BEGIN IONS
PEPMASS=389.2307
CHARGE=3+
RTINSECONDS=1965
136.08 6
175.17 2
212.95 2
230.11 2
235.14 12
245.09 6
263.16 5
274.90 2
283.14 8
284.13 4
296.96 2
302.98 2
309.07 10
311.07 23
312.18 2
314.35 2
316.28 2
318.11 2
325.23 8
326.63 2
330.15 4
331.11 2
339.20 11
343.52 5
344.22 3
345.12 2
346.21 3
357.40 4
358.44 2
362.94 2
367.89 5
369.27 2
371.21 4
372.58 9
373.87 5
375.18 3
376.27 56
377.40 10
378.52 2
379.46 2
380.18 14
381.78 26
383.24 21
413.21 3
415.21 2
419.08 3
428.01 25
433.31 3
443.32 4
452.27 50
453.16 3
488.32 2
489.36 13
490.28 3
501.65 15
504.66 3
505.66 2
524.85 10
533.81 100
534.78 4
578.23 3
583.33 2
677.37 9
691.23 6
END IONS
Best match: VYREELK(tmt), confident, 99%
Modifications: a TMT 6/10/11-plex tag on K7
Elemental formula: C50[13C]4H89N12[15N]O15
Theoretical neutral mass: 1164.6706 Da
Cleavages seen: 4 of 6
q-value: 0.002
Protein: Annexin A1 (ANXA1, P04083)
Neutral mass: 1164.670 Da
Peak identities:
- y6^2, 533.81
- y1, 376.27
- y5^2, 452.27
- precursor-H2O^3, 383.24
- y2, 489.36
- a2, 235.14
- b5^2, 339.20
- y1 iso1, 377.40
- y6-H2O^2, 524.85
- b5, 677.37
- immonium Y, 136.08
- b2, 263.16
- y2 iso1, 490.28

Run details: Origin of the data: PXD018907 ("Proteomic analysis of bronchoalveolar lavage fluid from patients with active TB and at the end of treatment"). In terms of species, the sample is from Homo sapiens. Experimental condition: material: bronchoalveolar lavage fluid supernatant; mixed groups: active TB pretreatment and end of treatment in one TMT set; extract: albumin and IgG depleted, C18 StageTip fractionated peptides; fraction: fraction 2. The sample was digested using trypsin. Instrument = Orbitrap Fusion Lumos; fragmentation = CID. Fragment tolerance: 0.5 m/z.